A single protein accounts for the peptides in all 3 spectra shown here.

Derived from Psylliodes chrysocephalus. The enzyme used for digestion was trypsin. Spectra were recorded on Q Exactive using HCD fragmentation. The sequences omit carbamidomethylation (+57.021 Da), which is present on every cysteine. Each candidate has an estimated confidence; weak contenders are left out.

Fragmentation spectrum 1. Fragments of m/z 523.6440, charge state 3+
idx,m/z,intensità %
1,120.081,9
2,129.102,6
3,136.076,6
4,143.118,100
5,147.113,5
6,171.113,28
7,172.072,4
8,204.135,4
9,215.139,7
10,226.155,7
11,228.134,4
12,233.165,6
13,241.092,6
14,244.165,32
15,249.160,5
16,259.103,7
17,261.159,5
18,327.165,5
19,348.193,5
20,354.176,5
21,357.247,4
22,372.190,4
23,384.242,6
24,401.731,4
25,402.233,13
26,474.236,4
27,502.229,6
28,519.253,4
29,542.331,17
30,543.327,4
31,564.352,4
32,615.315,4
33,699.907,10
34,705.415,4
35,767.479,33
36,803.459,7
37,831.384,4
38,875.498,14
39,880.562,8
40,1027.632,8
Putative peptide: GLGNSLFIPKPQIGK
Posterior probability: 99%
Fragment ions: 120.081: F immonium, 129.102: y1-H2O, 143.118: a2, 147.113: y1, 171.113: b2, 172.072: int(GN), 204.135: y2, 226.155: int(PK), 228.134: b3, 233.165: int(LF-CO), 241.092: int(GNS-H2O), 259.103: int(GNS), 261.159: int(LF), 348.193: int(SLF), 372.190: int(LGNS), 384.242: y7 2+, 542.331: y5, 564.352: int(PKPQI), 699.907: y13 2+, 767.479: y7, 880.562: y8, 1027.632: y9

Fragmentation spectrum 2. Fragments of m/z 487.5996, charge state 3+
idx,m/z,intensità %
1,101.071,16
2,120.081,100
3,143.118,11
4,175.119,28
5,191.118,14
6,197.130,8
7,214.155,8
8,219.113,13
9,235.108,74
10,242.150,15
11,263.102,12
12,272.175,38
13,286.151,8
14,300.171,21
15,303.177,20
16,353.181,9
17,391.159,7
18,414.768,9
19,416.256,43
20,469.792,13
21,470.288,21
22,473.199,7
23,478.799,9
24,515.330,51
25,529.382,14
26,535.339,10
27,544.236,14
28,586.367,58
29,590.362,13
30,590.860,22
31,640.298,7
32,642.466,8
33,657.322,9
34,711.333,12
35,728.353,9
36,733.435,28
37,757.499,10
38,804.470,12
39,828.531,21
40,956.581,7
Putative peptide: NTQEALAFAVLQR
Posterior probability: 99%
Fragment ions: 101.071: Q immonium, 120.081: F immonium, 175.119: y1, 191.118: int(AF-CO), 214.155: int(LQ-CO), 219.113: int(AF), 242.150: int(LQ), 286.151: y2-NH3, 303.177: y2, 473.199: b4, 515.330: y4, 544.236: b5, 586.367: y5, 640.298: b6-NH3, 657.322: b6, 711.333: b7-NH3, 728.353: b7, 733.435: y6, 804.470: y7

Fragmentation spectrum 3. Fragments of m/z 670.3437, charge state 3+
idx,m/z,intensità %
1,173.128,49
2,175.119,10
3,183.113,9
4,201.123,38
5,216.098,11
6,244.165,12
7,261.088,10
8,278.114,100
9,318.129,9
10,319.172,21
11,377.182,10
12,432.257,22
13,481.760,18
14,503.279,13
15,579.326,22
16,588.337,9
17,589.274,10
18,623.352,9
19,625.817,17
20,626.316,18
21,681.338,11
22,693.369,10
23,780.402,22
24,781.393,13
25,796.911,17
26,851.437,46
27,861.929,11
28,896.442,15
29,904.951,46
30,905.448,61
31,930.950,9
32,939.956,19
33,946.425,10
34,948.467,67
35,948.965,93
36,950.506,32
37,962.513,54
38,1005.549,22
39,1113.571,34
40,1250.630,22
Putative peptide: ISSETLQHYVASNFLSGR
Posterior probability: 99%
Fragment ions: 173.128: a2, 175.119: y1, 183.113: b2-H2O, 201.123: b2, 318.129: int(SET), 319.172: y3, 432.257: y4, 579.326: y5, 625.817: y11 2+, 626.316: y11 2+ 13C, 681.338: y12-NH3 2+, 693.369: y6, 780.402: y7, 796.911: y14 2+, 851.437: y8, 896.442: b8, 904.951: y16 2+, 905.448: y16 2+ 13C, 939.956: y17-NH3 2+, 948.467: y17 2+, 948.965: y17 2+ 13C, 950.506: y9, 1113.571: y10, 1250.630: y11

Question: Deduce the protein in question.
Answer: Cytochrome b-c1 complex subunit 2, mitochondrial (PSYICH_LOCUS1411, A0A9P0G6Y1).

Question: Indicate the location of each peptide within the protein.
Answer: GLGNSLFIPKPQIGK (180-194), ISSETLQHYVASNFLSGR (195-212), NTQEALAFAVLQR (273-285).

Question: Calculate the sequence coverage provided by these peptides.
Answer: In residues: 46 of 442, or 10%.